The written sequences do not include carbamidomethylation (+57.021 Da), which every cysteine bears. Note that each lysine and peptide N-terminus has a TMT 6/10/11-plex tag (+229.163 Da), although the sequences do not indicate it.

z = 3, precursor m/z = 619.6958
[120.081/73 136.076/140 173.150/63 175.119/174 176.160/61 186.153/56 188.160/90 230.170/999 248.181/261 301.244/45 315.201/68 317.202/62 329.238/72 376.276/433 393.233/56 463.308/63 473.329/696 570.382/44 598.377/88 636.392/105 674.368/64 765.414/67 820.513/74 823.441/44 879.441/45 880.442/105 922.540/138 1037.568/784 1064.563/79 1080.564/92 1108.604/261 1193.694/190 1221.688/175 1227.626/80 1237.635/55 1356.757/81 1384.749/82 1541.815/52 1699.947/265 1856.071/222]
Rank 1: YGKDDALYPK
Certainty: 0.99
Other contenders: none found
PTMs: only the fixed ones
Formula: C78[13C]12H140N15[15N]3O23
Precursor mass error: +0.2 ppm
Explained intensity: 64%
Bond coverage: 7 of 9
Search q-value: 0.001
Labelled peaks: 230.17 intact tag, 1037.57 b5, 473.33 y2, 376.28 y1, 1108.60 b6, 1193.69 a7, 1221.69 b7, 136.08 immonium Y, 922.54 b4, 636.39 y3, 1384.75 b8, 1356.76 a8, 820.51 y5, 393.23 b1

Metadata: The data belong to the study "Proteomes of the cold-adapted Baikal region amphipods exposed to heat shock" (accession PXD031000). The proteins had been digested by trypsin. What were the spectra measured on? Q Exactive. Fragments with a clear isotope pattern were recalculated as singly charged ions.